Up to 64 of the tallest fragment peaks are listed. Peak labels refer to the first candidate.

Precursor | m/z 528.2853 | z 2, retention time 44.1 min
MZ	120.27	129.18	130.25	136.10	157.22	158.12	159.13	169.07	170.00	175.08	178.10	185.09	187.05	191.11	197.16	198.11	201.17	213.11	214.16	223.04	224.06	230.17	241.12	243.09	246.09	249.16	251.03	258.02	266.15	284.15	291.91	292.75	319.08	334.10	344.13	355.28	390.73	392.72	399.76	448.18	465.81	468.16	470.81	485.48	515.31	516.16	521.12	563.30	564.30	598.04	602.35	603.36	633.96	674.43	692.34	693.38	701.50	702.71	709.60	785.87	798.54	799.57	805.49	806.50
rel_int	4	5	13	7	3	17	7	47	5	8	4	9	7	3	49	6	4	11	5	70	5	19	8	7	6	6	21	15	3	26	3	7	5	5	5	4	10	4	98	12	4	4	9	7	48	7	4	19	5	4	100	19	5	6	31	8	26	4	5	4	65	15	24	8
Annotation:
- 175.08: y1 +R
- 319.08: y3 +SG
- 515.31: y5 +PV
- 602.35: y6 +S
- 701.50: y7 +V
- 798.54: y8 +P
- 399.76: y8(2+)
- 258.02: b2 +WA
- 355.28: b3 +P
- 157.22: y1-H2O
- 158.12: y1-NH3
- 390.73: y8-H2O(2+)
- 230.17: a2
- 516.16: y5 13C
- 603.36: y6 13C
- 799.57: y8 13C
Proposed peptides:
1. WAPVSPVSGR | 0.99
Molecular formula: C48H74N14O13
Calculated mass: 1054.5560 Da
Precursor mass error: +0.1 ppm
Share of listed intensity explained: 47%
Bonds covered: 6 of 9
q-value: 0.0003
Order taken from the database: W1-A2, P6-V7, S8-G9

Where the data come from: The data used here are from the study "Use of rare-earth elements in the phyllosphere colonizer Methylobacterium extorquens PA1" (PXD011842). The sample was taken from Methylorubrum extorquens PA1. Conditions of this sample: strain: PA1; material: bacterial cells. Protease for the digest: trypsin. MS instrument: Orbitrap Fusion | fragmentation: HCD. MS2 resolution: low (0.5 m/z tolerance).